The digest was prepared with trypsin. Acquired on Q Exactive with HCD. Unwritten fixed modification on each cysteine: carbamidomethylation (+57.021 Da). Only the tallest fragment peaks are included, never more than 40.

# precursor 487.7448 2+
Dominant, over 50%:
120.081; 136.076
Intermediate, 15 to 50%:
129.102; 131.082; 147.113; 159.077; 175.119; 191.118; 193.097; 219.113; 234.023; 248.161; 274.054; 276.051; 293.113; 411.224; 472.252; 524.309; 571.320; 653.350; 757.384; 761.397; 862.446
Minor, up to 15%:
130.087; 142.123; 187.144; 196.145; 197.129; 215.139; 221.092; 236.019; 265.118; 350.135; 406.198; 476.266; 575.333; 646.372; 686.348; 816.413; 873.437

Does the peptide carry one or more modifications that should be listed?
No, none.

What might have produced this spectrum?
TGYELYTK
Assignment confidence: high
Not ruled out: none close

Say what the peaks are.
- y1, 147.113
- y2, 248.161
- y3, 411.224
- y4, 524.309
- y5, 653.350
- y6, 816.413
- y7, 873.437
- b2, 159.077
- y1-H2O, 129.102
- y1-NH3, 130.087
- a2, 131.082
- GYE internal, 350.135
- YEL internal, 406.198
- imm(Y), 136.076

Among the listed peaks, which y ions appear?
y1, y2, y3, y4, y5, y6 and y7.

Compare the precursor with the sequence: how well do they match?
The m/z calculates to 487.7451, so the error is -0.6 ppm.

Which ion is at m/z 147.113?
m/z: 147.113 | Ion: y1 | Description: the last residue (K), charge 1+

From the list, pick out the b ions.
b2.